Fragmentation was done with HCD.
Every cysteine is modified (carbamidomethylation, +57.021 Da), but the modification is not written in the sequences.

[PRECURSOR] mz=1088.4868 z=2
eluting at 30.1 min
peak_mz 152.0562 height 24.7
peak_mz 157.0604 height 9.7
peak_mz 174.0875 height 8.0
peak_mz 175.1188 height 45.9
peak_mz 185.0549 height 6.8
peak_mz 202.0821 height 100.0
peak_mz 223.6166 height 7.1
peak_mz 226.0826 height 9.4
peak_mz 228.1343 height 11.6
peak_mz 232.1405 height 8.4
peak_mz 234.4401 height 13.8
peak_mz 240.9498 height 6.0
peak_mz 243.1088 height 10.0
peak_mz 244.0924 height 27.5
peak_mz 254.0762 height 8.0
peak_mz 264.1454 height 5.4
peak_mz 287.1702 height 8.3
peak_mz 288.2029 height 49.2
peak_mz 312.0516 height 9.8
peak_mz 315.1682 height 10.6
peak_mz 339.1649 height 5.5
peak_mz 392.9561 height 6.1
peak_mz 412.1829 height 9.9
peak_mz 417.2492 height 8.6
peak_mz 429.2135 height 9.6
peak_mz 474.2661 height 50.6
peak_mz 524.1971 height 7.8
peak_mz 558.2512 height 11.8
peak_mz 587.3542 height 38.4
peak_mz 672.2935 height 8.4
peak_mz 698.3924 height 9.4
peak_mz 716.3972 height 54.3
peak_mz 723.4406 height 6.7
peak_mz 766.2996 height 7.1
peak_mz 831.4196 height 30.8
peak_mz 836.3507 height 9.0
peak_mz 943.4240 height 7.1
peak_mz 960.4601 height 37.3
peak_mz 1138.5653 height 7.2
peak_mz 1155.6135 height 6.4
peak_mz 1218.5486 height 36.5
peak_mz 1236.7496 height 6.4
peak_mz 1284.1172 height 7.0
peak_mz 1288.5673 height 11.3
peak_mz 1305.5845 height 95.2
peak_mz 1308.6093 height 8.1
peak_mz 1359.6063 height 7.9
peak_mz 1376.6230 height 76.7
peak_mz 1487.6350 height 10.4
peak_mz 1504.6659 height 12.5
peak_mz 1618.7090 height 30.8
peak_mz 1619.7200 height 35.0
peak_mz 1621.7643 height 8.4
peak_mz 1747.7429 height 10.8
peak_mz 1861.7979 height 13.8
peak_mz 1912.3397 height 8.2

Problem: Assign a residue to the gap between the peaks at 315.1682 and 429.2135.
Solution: The two peaks differ by 114.0453; this matches asparagine (N), residue mass 114.0429.

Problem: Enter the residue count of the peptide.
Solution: 19 amino acid residues.

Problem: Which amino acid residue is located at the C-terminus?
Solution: Arginine (R)

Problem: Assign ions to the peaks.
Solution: y1 +R (175.1188); y2 +L (288.2029); y3 +E (417.2492); y4 +G (474.2661); y5 +L (587.3542); y6 +E (716.3972); y7 +D (831.4196); y8 +E (960.4601); y10 +EE (1218.5486); y11 +S (1305.5845); y12 +A (1376.6230); y13 +Q (1504.6659); y14 +N (1618.7090); y15 +E (1747.7429); y16 +N (1861.7979); b2 +SN (202.0821); b3 +L (315.1682); b4 +N (429.2135); b5 +E (558.2512); b6 +N (672.2935); y6-H2O (698.3924); y8-NH3 (943.4240); y11-NH3 (1288.5673); y12-NH3 (1359.6063); y13-NH3 (1487.6350); b2-NH3 (185.0549); b4-NH3 (412.1829); a2 (174.0875); a3 (287.1702); int(NE-H2O) (226.0826); int(NL) (228.1343); int(NQ) (243.1088); int(NE) (244.0924); y14 M+1 (1619.7200)

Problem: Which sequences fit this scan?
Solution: SNLNENQASEEEDELGELR
Conf.: near certain

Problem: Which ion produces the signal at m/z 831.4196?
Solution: The peak at m/z 831.4196 is the ion y7, which here means the last 7 residues (DELGELR), charge 1+.

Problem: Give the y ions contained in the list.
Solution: y1, y2, y3, y4, y5, y6, y7, y8, y10, y11, y12, y13, y14, y15 and y16.

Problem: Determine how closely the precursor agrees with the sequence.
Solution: A theoretical m/z of 1088.4855 puts the error at +1.2 ppm.